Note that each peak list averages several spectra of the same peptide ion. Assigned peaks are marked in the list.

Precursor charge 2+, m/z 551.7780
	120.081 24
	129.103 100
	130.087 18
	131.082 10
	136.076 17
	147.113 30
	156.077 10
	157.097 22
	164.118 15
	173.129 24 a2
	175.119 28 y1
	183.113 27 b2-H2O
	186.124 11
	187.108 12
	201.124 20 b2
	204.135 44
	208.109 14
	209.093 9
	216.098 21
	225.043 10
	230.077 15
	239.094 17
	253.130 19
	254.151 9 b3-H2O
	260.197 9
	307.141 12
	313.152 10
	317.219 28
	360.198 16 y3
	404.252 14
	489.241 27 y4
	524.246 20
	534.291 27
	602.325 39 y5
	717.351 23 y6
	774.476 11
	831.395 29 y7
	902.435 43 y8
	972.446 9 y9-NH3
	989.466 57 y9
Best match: ISANDLENAR 99%
Theoretical neutral mass: 1101.5415 Da
Matched intensity: 39%
Bonds covered: 8 of 9
Taxon: Escherichia coli
Order taken from the database: N8-A9

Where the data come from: The sample originates from Escherichia coli. MS2 fragmentation method: HCD.